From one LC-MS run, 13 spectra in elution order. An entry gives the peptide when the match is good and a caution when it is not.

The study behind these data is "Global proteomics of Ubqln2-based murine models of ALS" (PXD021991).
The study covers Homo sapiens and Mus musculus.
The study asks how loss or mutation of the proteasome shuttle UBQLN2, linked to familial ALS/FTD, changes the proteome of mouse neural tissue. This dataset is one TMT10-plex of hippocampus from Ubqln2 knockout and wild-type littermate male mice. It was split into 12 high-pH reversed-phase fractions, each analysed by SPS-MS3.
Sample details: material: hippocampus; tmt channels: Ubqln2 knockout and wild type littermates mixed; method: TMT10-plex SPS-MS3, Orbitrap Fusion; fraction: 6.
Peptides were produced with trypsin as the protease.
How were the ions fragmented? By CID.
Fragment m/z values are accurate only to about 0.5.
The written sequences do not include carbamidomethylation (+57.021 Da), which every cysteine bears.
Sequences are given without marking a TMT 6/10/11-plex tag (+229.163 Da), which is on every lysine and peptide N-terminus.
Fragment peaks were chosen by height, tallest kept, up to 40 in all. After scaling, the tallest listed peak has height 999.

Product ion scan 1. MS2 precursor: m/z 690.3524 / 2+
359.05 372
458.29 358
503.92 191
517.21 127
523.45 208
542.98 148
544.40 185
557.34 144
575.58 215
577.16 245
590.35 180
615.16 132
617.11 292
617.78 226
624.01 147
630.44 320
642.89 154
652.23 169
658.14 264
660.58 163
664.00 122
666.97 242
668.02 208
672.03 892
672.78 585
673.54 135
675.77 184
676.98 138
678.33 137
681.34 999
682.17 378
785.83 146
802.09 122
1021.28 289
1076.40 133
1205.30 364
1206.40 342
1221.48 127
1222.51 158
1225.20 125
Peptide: EASSLSANTDR, 0.50
Peak annotations:
| m/z | ion |
|---|---|
| 359.05 | b1 |
| 517.21 | b3 |
| 681.34 | precursor-18^2 |
| 1021.28 | y10 |
| 1205.30 | b10 |
| 1206.40 | b10 13C |

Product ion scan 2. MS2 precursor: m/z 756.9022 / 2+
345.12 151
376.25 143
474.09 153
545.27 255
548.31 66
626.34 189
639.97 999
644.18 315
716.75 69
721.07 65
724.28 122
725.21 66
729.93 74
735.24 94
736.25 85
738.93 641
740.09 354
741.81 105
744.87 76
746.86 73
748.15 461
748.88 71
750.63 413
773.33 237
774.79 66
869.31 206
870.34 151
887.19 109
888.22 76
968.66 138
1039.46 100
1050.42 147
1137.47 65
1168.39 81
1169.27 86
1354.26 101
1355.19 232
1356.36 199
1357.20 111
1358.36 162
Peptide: DEAVENYSK, 0.99
Peak annotations:
| m/z | ion |
|---|---|
| 345.12 | b1 |
| 376.25 | y1 |
| 474.09 | b2 |
| 545.27 | b3 |
| 626.34 | y3 |
| 644.18 | b4 |
| 748.15 | precursor-18^2 |
| 773.33 | b5 |
| 869.31 | y5 or b6-18 |
| 887.19 | b6 |
| 888.22 | b6 13C |
| 968.66 | y6 |
| 1039.46 | y7 |
| 1050.42 | b7 |
| 1137.47 | b8 |
| 1168.39 | y8 |

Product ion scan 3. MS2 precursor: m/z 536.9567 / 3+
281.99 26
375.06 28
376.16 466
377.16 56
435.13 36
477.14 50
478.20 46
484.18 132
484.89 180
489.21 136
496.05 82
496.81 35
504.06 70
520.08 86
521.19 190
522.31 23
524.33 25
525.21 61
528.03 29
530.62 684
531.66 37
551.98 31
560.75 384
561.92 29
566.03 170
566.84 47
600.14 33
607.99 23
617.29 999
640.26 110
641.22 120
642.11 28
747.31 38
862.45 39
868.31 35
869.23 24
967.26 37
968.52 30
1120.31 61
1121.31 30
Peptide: YGAPEDEELK, 0.99
Peak annotations:
| m/z | ion |
|---|---|
| 376.16 | y1 |
| 377.16 | y1 13C |
| 489.21 | y2 |
| 496.05 | b7^2 or y6^2 |
| 521.19 | b3 |
| 522.31 | b3 13C |
| 560.75 | b8^2 |
| 617.29 | b9^2 |
| 1120.31 | b8 |
| 1121.31 | b8 13C |

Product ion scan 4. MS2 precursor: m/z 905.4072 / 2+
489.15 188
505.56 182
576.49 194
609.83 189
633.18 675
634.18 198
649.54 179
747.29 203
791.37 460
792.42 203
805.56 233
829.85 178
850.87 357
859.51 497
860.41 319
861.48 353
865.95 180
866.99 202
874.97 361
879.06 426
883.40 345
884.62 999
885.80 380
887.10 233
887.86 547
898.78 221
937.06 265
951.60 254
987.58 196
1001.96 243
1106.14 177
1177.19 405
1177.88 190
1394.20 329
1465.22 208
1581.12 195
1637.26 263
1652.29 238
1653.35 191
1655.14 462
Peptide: WCTNCPEGACIGR, 0.99
Peak annotations:
| m/z | ion |
|---|---|
| 633.18 | y6 |
| 634.18 | y6 13C |
| 791.37 | b4 |
| 792.42 | b4 13C |
| 859.51 | y8 |
| 860.41 | y8 13C |
| 1177.19 | b7 |
| 1394.20 | y12 |

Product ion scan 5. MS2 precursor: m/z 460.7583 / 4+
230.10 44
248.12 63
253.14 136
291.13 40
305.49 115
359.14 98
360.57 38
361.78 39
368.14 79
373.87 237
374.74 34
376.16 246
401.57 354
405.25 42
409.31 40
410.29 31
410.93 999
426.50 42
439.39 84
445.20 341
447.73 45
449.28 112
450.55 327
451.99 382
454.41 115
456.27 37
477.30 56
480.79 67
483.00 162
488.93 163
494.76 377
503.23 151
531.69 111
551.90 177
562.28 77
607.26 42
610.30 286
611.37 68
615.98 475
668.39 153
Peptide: ELHLEHNQFSK, 0.95
Peak annotations:
| m/z | ion |
|---|---|
| 305.49 | b3^2 or y3^2 |
| 359.14 | b1 |
| 361.78 | b4^2 |
| 373.87 | y7^3 |
| 376.16 | y1 |
| 410.93 | b8^3 |
| 494.76 | b6^2 or y10^3 |
| 551.90 | b7^2 |
| 610.30 | y3 |
| 611.37 | y3 13C |
| 615.98 | b8^2 |

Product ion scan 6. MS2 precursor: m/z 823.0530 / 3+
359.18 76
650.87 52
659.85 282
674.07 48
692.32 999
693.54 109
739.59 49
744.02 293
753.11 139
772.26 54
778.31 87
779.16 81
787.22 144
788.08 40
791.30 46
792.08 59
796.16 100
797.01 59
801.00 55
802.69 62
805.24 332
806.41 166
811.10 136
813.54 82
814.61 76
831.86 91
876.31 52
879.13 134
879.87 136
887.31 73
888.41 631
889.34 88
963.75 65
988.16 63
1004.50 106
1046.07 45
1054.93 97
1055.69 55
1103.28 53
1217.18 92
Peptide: LQDDADTDNTGESALPTM[+15.9949]TAR, 0.90
Peak annotations:
| m/z | ion |
|---|---|
| 650.87 | b10-18^2 |
| 659.85 | b10^2 |
| 692.32 | y6 |
| 744.02 | b12-18^2 |
| 753.11 | b12^2 |
| 772.26 | b5 |
| 787.22 | y7-18 or b13-18^2 |
| 796.16 | b13^2 |
| 805.24 | y7 |
| 806.41 | y7 13C |
| 831.86 | b14^2 |
| 876.31 | y8 |
| 887.31 | b6 |
| 888.41 | b15^2 |
| 1103.28 | b8 |

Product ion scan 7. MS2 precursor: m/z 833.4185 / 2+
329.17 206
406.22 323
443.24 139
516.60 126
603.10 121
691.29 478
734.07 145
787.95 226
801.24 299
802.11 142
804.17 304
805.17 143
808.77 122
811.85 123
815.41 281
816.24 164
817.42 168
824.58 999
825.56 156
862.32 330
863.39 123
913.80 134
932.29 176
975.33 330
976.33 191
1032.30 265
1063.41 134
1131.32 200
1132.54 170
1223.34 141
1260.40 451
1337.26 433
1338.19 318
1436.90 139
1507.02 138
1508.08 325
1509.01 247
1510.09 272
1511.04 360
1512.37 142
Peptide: VNCMQLGVESSGR, 0.99
Peak annotations:
| m/z | ion |
|---|---|
| 329.17 | b1 |
| 406.22 | y4 |
| 443.24 | b2 |
| 603.10 | b3 |
| 691.29 | y7 |
| 734.07 | b4 |
| 804.17 | y8 |
| 805.17 | y8 13C |
| 824.58 | precursor-18^2 |
| 862.32 | b5 |
| 863.39 | b5 13C |
| 932.29 | y9 |
| 975.33 | b6 |
| 976.33 | b6 13C |
| 1032.30 | b7 |
| 1063.41 | y10 |
| 1131.32 | b8 |
| 1223.34 | y11 |
| 1260.40 | b9 |
| 1337.26 | y12 |
| 1338.19 | y12 13C |

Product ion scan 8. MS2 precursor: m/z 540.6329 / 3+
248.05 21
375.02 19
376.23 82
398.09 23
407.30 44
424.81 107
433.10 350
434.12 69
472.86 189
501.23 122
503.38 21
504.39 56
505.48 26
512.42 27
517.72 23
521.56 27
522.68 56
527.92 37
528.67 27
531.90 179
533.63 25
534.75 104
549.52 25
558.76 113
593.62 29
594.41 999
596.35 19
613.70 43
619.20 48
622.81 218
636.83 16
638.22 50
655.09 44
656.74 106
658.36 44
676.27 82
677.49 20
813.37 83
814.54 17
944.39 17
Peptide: NTPISAMGDAGK, 0.99
Peak annotations:
| m/z | ion |
|---|---|
| 376.23 | y1 |
| 398.09 | b6-18^2 |
| 407.30 | b6^2 |
| 433.10 | y2 |
| 434.12 | y2 13C |
| 472.86 | b7^2 |
| 501.23 | b8^2 |
| 504.39 | y3 |
| 505.48 | y3 13C |
| 534.75 | precursor-18^3 |
| 558.76 | b9^2 |
| 594.41 | b10^2 |
| 613.70 | b11-18^2 |
| 619.20 | y4 |
| 622.81 | b11^2 |
| 638.22 | b4-17 |
| 658.36 | y5-18 |
| 676.27 | y5 |
| 813.37 | b6 |
| 814.54 | b6 13C |
| 944.39 | b7 |

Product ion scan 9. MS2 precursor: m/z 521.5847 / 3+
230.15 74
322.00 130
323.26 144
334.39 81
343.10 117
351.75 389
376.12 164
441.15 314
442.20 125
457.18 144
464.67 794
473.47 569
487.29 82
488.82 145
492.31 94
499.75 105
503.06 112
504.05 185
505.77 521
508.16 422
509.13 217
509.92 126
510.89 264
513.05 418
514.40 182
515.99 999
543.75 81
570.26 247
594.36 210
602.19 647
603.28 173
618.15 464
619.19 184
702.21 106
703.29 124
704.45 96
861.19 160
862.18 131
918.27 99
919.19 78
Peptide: ICDQDGHWFR, 0.98
Peak annotations:
| m/z | ion |
|---|---|
| 322.00 | y2 |
| 323.26 | y4^2 |
| 343.10 | b1 |
| 351.75 | y5^2 |
| 473.47 | y7^2 |
| 503.06 | b2 |
| 508.16 | y3 |
| 618.15 | b3 |
| 619.19 | b3 13C |
| 702.21 | y5 |
| 861.19 | b5 |
| 918.27 | b6 |

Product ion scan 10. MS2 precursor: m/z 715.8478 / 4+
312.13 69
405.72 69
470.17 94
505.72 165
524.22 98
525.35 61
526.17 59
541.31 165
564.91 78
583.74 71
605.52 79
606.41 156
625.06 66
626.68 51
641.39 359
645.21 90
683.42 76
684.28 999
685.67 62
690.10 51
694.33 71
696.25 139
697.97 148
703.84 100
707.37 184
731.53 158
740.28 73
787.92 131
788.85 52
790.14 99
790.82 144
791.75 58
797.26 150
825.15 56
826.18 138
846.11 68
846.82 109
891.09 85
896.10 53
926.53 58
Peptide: WQHEEAAEAPTLVEGSAEATPDHR, 0.99
Peak annotations:
| m/z | ion |
|---|---|
| 312.13 | y2 |
| 405.72 | b4^2 |
| 470.17 | b5^2 |
| 505.72 | b6^2 |
| 524.22 | y4 |
| 541.31 | b7^2 |
| 641.39 | b9^2 or y19^3 |
| 684.28 | y20^3 |
| 696.25 | y6 |
| 787.92 | b12-18^2 |
| 790.82 | y15^2 |
| 797.26 | b12^2 |
| 826.18 | y16^2 |
| 846.82 | b13^2 |

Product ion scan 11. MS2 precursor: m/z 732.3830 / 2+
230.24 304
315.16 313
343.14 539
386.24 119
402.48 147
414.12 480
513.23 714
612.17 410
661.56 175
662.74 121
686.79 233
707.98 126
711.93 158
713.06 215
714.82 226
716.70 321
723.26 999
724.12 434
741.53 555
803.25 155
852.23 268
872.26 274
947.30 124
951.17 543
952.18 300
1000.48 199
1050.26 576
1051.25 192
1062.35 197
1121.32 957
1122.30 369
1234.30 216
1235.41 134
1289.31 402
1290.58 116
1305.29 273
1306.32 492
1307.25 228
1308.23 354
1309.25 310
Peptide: LAVVEMQCER, 0.99
Peak annotations:
| m/z | ion |
|---|---|
| 315.16 | a1 |
| 343.14 | b1 |
| 386.24 | a2 |
| 414.12 | b2 |
| 513.23 | b3 |
| 612.17 | b4 |
| 741.53 | b5 |
| 852.23 | y6 |
| 872.26 | b6 |
| 951.17 | y7 |
| 952.18 | y7 13C |
| 1000.48 | b7 |
| 1050.26 | y8 |
| 1051.25 | y8 13C |
| 1121.32 | y9 |
| 1122.30 | y9 13C |
| 1289.31 | b9 |

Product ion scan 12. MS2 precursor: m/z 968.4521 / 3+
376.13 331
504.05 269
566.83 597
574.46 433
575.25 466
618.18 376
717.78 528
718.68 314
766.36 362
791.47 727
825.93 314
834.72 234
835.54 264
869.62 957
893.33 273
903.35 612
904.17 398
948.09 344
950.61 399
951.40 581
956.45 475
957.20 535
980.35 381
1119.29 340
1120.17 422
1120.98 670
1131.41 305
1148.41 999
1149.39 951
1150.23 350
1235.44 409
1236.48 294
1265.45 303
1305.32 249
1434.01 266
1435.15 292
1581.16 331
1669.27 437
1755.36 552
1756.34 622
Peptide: ETCSPVSEGEEFSSPATNTCGAK, 0.90
Peak annotations:
| m/z | ion |
|---|---|
| 376.13 | y1 |
| 504.05 | y3 |
| 618.18 | y10^2 |
| 717.78 | b11^2 |
| 791.47 | b12^2 |
| 825.93 | b13-18^2 |
| 834.72 | b13^2 |
| 893.33 | y15^2 |
| 903.35 | b6 |
| 904.17 | b6 13C |
| 957.20 | y16^2 |
| 980.35 | y7 |
| 1119.29 | b8 |
| 1120.98 | b19^2 |
| 1148.41 | y9 |
| 1235.44 | y10 |
| 1236.48 | y10 13C |
| 1305.32 | b10 |

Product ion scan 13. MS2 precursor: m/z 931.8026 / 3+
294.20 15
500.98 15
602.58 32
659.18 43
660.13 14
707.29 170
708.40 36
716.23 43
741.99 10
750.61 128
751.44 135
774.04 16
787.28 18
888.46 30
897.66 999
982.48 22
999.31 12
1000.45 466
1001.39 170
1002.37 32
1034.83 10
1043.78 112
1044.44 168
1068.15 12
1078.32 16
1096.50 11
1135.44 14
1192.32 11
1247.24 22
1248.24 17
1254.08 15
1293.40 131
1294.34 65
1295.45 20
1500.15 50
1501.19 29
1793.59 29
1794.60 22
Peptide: GPPPEPPVPPVPGVSEDEAGGPGSADR, 0.90
Peak annotations:
| m/z | ion |
|---|---|
| 659.18 | y7 |
| 660.13 | y7 13C |
| 707.29 | b5 |
| 708.40 | b5 13C |
| 716.23 | y8 |
| 750.61 | y16^2 |
| 787.28 | y9 |
| 888.46 | y19-18^2 |
| 897.66 | y19^2 |
| 982.48 | b8-18 |
| 1000.45 | b8 |
| 1001.39 | b8 13C |
| 1044.44 | y22^2 |
| 1247.24 | y13 |
| 1248.24 | y13 13C |
| 1793.59 | y19 |
| 1794.60 | y19 13C |